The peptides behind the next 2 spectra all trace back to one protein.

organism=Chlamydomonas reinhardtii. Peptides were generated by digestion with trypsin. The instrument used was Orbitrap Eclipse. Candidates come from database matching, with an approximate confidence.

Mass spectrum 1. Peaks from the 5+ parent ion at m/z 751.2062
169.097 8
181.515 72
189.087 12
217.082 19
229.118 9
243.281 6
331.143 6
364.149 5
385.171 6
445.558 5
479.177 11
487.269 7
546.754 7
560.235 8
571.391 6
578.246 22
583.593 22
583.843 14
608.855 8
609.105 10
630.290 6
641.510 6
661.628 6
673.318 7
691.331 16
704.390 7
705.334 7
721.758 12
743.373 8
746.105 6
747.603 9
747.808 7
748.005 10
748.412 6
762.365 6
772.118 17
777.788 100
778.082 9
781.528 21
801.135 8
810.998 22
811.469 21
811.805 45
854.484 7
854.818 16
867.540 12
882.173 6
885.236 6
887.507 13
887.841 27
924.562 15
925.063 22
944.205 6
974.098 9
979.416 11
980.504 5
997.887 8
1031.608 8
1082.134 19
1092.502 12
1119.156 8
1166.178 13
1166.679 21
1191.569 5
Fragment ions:
- y5, 571.39
- y7 +PL, 781.53
- y15(2+), 811.00
- y16(2+) +L, 867.54
- y17(2+) +N, 924.56
- y18(2+) +V, 974.10
- y19(2+) +D, 1031.61
- y20(2+) +T, 1082.13
- y20(3+), 721.76
- y22(2+) +PA, 1166.18
- y22(3+), 777.79
- y23(3+) +T, 811.47
- y24(3+) +E, 854.48
- y25(3+) +V, 887.51
- y27(3+) +GI, 944.21
- b2 +SE, 217.08
- b3 +F, 364.15
- b4 +D, 479.18
- b5 +V, 578.25
- b6 +I, 691.33
- b7 +A, 762.37
- b9 +C[Carbamidomethyl]G, 979.42
- b10 +I, 1092.50
- b11 +V, 1191.57
- b5-H2O, 560.24
- b6-H2O, 673.32
- a2, 189.09
- prec-H2O(5+), 747.60
- prec-NH3(5+), 747.81
- internal PA, 169.10
- internal VE, 229.12
- internal C[Carbamidomethyl]GI, 331.14
- internal PATD, 385.17
- prec-NH3(5+)+i, 748.01
- y23(3+)+i, 811.81
- y24(3+)+i, 854.82
- y25(3+)+i, 887.84
- y17(2+)+i, 925.06
- y22(2+)+i, 1166.68
Ranked matches:
1) SEFDVIAC[Carbamidomethyl]GIVETPATDVNLATRPANKTPLLLAVR	99%

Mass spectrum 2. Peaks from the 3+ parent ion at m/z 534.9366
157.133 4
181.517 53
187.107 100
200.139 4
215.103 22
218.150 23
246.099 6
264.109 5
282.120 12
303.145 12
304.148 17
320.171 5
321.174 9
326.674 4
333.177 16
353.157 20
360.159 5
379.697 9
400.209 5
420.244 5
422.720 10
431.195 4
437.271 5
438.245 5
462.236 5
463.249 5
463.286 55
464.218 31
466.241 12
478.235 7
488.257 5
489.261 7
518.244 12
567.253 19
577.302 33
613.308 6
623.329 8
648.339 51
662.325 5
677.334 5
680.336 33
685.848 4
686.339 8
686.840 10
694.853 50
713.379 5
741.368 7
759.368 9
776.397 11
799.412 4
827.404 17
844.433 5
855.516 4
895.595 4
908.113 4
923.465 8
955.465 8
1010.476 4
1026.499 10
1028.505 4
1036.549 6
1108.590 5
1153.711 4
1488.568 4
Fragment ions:
- y2 +AK, 218.15
- y3 +D, 333.18
- y4 +M, 464.22
- y5 +L, 577.30
- y6 +A, 648.34
- y7 +Q, 776.40
- y8 +F, 923.47
- y8(2+), 462.24
- y9 +L, 1036.55
- y13(2+), 694.85
- b2 +DV, 215.10
- b6, 567.25
- b7 +L, 680.34
- b8 +F, 827.40
- b9 +Q, 955.47
- b9(2+), 478.24
- b10 +A, 1026.50
- y2-H2O, 200.14
- y7-NH3, 759.37
- y7-H2O(2+), 379.70
- y13-H2O(2+), 685.85
- y13-NH3(2+), 686.34
- b7-H2O, 662.33
- a2, 187.11
- a8, 799.41
- internal GSH-H2O, 264.11
- internal GSH, 282.12
- internal GSHA, 353.16
- internal LMD, 360.16
- internal ALMD, 431.20
- y13-NH3(2+)+i, 686.84
Ranked matches:
1) DVGSHALFQALMDAK	99%

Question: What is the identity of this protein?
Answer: Uncharacterized protein (CHLRE_04g217908v5, A0A2K3DTD6).